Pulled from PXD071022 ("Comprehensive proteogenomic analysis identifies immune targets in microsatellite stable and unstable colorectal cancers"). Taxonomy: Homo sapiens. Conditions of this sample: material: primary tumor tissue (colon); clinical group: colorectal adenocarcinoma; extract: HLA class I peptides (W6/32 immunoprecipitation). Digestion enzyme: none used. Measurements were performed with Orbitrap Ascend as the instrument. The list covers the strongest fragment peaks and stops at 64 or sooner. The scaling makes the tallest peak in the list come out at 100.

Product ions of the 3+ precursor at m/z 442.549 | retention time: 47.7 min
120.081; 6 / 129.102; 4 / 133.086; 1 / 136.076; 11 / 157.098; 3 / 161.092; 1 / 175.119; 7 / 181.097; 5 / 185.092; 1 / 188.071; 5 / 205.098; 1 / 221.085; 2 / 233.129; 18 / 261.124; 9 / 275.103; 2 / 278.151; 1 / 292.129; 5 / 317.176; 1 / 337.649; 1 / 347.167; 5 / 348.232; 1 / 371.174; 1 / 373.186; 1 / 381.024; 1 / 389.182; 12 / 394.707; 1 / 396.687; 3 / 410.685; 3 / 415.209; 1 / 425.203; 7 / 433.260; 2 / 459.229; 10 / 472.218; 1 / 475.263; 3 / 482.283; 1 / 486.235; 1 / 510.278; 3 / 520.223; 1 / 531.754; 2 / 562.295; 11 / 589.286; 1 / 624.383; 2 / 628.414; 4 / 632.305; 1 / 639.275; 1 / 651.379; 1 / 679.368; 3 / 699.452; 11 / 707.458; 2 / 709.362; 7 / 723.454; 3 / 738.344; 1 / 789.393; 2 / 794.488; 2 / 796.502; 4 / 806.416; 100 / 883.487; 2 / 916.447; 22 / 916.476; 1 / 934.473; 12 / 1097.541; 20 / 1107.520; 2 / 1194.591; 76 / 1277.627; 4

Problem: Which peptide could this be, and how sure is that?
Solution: MPYQPFSKGDR, probability 0.99

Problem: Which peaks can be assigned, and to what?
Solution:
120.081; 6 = imm. F / 129.102; 4 = ? / 133.086; 1 = ? / 136.076; 11 = imm. Y / 157.098; 3 = ? / 161.092; 1 = ? / 175.119; 7 = y1 / 181.097; 5 = ? / 185.092; 1 = ? / 188.071; 5 = ? / 205.098; 1 = ? / 221.085; 2 = ? / 233.129; 18 = internal-PY-CO / 261.124; 9 = internal-PY / 275.103; 2 = ? / 278.151; 1 = ? / 292.129; 5 = internal-YQ / 317.176; 1 = ? / 337.649; 1 = ? / 347.167; 5 = y3 / 348.232; 1 = ? / 371.174; 1 = ? / 373.186; 1 = internal-QPF / 381.024; 1 = ? / 389.182; 12 = internal-PYQ / 394.707; 1 = y7-H2O++ / 396.687; 3 = ? / 410.685; 3 = ? / 415.209; 1 = ? / 425.203; 7 = ? / 433.260; 2 = ? / 459.229; 10 = y8-NH3++ / 472.218; 1 = ? / 475.263; 3 = y4 / 482.283; 1 = ? / 486.235; 1 = internal-PYQP / 510.278; 3 = ? / 520.223; 1 = b4 / 531.754; 2 = ? / 562.295; 11 = y5 / 589.286; 1 = y10-NH3++ / 624.383; 2 = ? / 628.414; 4 = ? / 632.305; 1 = internal-PFSKGD / 639.275; 1 = ? / 651.379; 1 = ? / 679.368; 3 = ? / 699.452; 11 = ? / 707.458; 2 = ? / 709.362; 7 = y6 / 723.454; 3 = ? / 738.344; 1 = ? / 789.393; 2 = y7-NH3 / 794.488; 2 = ? / 796.502; 4 = ? / 806.416; 100 = y7 / 883.487; 2 = ? / 916.447; 22 = ? / 916.476; 1 = ? / 934.473; 12 = y8 / 1097.541; 20 = y9 / 1107.520; 2 = ? / 1194.591; 76 = y10 / 1277.627; 4 = ?

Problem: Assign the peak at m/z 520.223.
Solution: m/z 520.223 is due to b4, that is, the first 4 residues (MPYQ), charge 1+.

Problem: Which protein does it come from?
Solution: Eukaryotic translation initiation factor 3 subunit D (EIF3D, O15371), residues 28 to 38.

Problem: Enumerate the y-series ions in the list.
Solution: y1, y3, y4, y5, y6, y7, y8, y9 and y10.

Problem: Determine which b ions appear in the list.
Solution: b4.